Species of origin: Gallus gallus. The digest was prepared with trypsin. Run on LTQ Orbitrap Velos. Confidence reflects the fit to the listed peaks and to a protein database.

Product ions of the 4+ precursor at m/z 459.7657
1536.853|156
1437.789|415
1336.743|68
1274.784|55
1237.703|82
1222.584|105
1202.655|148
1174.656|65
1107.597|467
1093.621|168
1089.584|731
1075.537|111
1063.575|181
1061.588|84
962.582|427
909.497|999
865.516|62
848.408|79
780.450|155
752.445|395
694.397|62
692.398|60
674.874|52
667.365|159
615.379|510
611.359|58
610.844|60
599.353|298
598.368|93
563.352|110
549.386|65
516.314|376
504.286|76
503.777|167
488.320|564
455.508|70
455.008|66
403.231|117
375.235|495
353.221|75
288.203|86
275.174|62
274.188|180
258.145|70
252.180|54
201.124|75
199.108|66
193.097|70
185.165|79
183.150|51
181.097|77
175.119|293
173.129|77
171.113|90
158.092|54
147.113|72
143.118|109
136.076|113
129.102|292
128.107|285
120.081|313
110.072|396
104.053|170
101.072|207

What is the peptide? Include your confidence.
1) YLRPHLEPTLQLSLR (high)

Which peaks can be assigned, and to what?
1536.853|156 ?
1437.789|415 ?
1336.743|68 ?
1274.784|55 ?
1237.703|82 ?
1222.584|105 ?
1202.655|148 ?
1174.656|65 ?
1107.597|467 b9
1093.621|168 ?
1089.584|731 b9-H2O
1075.537|111 ?
1063.575|181 ?
1061.588|84 ?
962.582|427 ?
909.497|999 b7
865.516|62 ?
848.408|79 ?
780.450|155 b6
752.445|395 ?
694.397|62 ?
692.398|60 ?
674.874|52 b11²⁺
667.365|159 b5
615.379|510 ?
611.359|58 ?
610.844|60 b10²⁺
599.353|298 y5-NH3
598.368|93 y5-H2O
563.352|110 ?
549.386|65 ?
516.314|376 ?
504.286|76 ?
503.777|167 b8²⁺
488.320|564 y4
455.508|70 precursor-NH3⁴⁺
455.008|66 ?
403.231|117 ?
375.235|495 y3
353.221|75 ?
288.203|86 y2
275.174|62 ?
274.188|180 ?
258.145|70 ?
252.180|54 ?
201.124|75 internal LS
199.108|66 internal PT
193.097|70 ?
185.165|79 ?
183.150|51 ?
181.097|77 internal PT-H2O
175.119|293 y1
173.129|77 internal LS-CO
171.113|90 internal PT-CO
158.092|54 y1-NH3
147.113|72 ?
143.118|109 ?
136.076|113 imm(Y)
129.102|292 ?
128.107|285 ?
120.081|313 ?
110.072|396 imm(H)
104.053|170 ?
101.072|207 imm(Q)

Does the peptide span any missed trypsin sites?
None present.

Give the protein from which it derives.
Importin-5 (IPO5, A0A8V0XP15), residues 312 to 326.

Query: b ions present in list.
b5, b6, b7, b8, b9, b10 and b11.

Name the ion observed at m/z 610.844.
Ion b10²⁺ is the peak at m/z 610.844: the first 10 residues (YLRPHLEPTL), charge 2+.